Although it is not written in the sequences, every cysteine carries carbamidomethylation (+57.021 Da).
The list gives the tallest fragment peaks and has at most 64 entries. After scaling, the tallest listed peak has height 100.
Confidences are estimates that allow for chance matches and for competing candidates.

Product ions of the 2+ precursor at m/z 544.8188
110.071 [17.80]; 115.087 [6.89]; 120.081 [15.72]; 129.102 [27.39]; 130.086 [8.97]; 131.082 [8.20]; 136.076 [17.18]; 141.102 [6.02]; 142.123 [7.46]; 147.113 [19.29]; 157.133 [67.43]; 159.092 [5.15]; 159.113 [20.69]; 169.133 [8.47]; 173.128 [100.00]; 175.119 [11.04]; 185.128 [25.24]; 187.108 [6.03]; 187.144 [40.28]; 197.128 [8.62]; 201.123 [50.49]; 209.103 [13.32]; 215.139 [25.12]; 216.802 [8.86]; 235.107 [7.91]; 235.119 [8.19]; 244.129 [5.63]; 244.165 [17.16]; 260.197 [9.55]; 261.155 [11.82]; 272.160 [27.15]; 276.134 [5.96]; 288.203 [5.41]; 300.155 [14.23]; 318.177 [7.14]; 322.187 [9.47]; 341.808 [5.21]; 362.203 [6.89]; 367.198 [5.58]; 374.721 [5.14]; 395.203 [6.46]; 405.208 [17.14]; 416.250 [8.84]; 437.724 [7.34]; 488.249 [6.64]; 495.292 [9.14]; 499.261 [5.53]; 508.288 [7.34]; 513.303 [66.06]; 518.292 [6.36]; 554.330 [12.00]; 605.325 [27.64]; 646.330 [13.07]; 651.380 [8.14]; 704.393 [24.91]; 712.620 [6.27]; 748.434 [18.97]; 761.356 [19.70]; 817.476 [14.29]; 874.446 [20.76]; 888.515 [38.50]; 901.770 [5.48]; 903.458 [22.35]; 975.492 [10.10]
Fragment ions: y1 +K (147.113); y2 +N (261.155); y3 +G (318.177); y4 +S (405.208); y5 +I (518.292); y6 +S (605.325); y7 +V (704.393); y8 +L (817.476); y9 +A (888.515); b2 +TV (201.123); b3 +A (272.160); y1-H2O (129.102); y1-NH3 (130.086); y2-NH3 (244.129); a2 (173.128); a3 (244.165)
Best candidate: TVALVSISGNK
Match confidence: secure
Molecular formula: C47H85N13O16
Theoretical neutral mass: 1087.6237 Da
Explained intensity: 38%
Taxon: Phaffia rhodozyma
Order not shown by the fragments: T1-V2
Probably mixed in: SVAHLPSTSSNPHIPPPPVNK, charge 4, m/z 544.79; its peaks: b2 (187.108); b4 (395.203); b5 (508.288); y5 (554.330); y6 (651.380); y7 (748.434)

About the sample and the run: Species: Phaffia rhodozyma. Proteins were extracted from 12 h cultures in urea buffer, alkylated with iodoacetamide, digested with trypsin and desalted on C18. K-ε-GG peptides were enriched by antibody. Analysis used nanoLC C18 on a Q Exactive HF-X in positive mode, DDA top20 with HCD. Conditions of this sample: strain: CBS 6938; material: cells; time: 12 h culture; extract: K-ε-GG ubiquitin remnant peptide enrichment. Proteins were digested with trypsin. The fragmentation method was HCD, and the measurements were made on Q Exactive HF-X.